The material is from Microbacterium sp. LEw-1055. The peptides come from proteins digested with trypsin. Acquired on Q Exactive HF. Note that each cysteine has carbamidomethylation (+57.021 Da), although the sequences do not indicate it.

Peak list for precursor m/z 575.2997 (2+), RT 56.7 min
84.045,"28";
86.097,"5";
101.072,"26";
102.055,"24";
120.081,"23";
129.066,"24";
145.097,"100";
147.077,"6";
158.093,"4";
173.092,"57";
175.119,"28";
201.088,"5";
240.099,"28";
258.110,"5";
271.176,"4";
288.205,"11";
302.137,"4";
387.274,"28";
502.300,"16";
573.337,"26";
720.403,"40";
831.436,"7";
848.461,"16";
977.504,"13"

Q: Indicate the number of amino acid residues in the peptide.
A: 10 residues long.

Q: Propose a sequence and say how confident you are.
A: TAEQFADVIR 99%

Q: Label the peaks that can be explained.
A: 175.119 (y1 +R), 288.205 (y2 +I), 387.274 (y3 +V), 502.300 (y4 +D), 573.337 (y5 +A), 720.403 (y6 +F), 848.461 (y7 +Q), 977.504 (y8 +E), 173.092 (b2 +TA), 302.137 (b3 +E), 158.093 (y1-NH3), 271.176 (y2-NH3), 831.436 (y7-NH3), 145.097 (a2), 201.088 (int(AE)), 240.099 (int(EQ-H2O)), 258.110 (int(EQ)), 84.045 (immonium E-H2O), 86.097 (immonium L/I), 101.072 (immonium Q), 102.055 (immonium E), 120.081 (immonium F)